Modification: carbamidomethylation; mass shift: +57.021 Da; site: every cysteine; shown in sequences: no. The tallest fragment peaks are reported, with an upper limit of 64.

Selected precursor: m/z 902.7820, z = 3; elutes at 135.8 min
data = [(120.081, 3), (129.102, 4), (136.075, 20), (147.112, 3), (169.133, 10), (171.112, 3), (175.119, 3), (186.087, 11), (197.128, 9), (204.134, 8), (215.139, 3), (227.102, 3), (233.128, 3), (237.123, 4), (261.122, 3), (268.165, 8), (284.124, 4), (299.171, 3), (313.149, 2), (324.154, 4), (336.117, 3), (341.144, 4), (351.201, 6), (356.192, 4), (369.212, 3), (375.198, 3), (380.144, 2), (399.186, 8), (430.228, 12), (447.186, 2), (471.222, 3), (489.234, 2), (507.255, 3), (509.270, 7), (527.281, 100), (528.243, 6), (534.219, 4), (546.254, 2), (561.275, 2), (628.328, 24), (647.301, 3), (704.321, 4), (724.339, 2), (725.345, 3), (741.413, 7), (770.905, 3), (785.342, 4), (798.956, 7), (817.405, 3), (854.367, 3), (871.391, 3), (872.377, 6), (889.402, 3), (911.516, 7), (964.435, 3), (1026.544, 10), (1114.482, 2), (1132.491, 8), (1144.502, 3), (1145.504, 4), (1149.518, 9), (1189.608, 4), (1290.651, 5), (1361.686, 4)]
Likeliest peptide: ANLGPADYSPYPVATYDGILTPPEGK
Posterior probability: 0.99
Elemental formula: C124H184N28O40
Explained intensity: 81%
Bond coverage: 16 of 25
Precursor neutral mass: 2705.324 Da
Residues whose order the peaks leave open: A1-N2, P5-S9, P10-Y11, P12-V13, G18-I19, P23-E24
Fragment ions:
  147.112 y1
  204.134 y2
  430.228 y4
  527.281 y5
  628.328 y6
  741.413 y7
  911.516 y9
  1026.544 y10
  1189.608 y11
  1290.651 y12
  1361.686 y13
  186.087 b2
  299.171 b3
  356.192 b4
  889.402 b9
  1149.518 b11
  129.102 y1-H2O
  509.270 y5-H2O
  507.255 b6-NH3
  785.342 b8-NH3
  871.391 b9-H2O
  872.377 b9-NH3
  1132.491 b11-NH3
  169.133 int(PV-CO)
  171.112 int(LG)
  197.128 int(PV)
  215.139 int(LT)
  227.102 int(PE)
  233.128 int(PY-CO)
  261.122 int(PY)
  268.165 int(LGP)
  284.124 int(PAD)
  324.154 int(PPE)
  336.117 int(YDG)
  341.144 int(GPAD)
  369.212 int(PVAT)
  380.144 int(TYD)
  447.186 int(PADY)
  534.219 int(PADYS)
  647.301 int(PVATYD)
  136.075 imm(Y)

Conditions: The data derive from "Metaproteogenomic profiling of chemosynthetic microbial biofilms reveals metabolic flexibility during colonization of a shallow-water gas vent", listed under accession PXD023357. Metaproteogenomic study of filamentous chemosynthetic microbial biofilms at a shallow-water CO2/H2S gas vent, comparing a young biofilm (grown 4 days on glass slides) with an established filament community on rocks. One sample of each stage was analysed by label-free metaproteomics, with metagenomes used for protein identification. Conditions of this sample: organism: microbial mat metagenome (Epsilon- and Gammaproteobacteria); material: filamentous microbial biofilm; setting: shallow-water marine gas vent, about 3 m depth; extract: total protein, Laemmli buffer and urea, in-gel trypsin digest; method: label-free nanoLC-MS/MS, C18, Q Exactive HF, data-dependent acquisition. Peptides were generated by digestion with trypsin.